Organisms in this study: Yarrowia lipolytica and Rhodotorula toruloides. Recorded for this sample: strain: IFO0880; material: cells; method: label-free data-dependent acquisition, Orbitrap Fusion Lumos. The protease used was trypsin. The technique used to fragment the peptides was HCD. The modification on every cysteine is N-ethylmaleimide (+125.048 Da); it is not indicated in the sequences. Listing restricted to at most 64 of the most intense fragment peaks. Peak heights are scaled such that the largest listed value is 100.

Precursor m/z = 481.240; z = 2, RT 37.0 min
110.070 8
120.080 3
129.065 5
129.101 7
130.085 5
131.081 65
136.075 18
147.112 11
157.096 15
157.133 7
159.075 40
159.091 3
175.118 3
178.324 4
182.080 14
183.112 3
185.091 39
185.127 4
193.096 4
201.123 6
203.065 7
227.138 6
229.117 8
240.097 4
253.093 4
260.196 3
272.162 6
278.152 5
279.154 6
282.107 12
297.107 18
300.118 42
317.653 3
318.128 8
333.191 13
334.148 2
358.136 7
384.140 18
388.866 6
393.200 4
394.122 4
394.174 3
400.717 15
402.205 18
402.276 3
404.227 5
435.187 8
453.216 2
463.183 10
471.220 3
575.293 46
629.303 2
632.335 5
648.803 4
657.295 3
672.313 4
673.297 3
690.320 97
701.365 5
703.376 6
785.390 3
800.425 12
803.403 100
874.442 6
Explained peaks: 147.11 = y1; 333.19 = y2; 404.23 = y3; 575.29 = y5; 690.32 = y6; 803.40 = y7; 402.21 = y7++; 874.44 = y8; 159.08 = b2; 272.16 = b3; 129.10 = y1-H2O; 130.09 = y1-NH3; 672.31 = y6-H2O; 673.30 = y6-NH3; 785.39 = y7-H2O; 393.20 = y7-H2O++; 131.08 = a2; 157.13 = internal AL-CO; 185.13 = internal AL; 201.12 = internal LD-CO; 229.12 = internal LD; 358.14 = internal DGNA; 159.09 = immonium W
Candidate peptides:
1. SALDGNAWK (prob. 99%)
Formula: C42H64N12O14
Backbone bonds with an ion: 7 of 8
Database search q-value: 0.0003
Measured neutral mass: 960.465 Da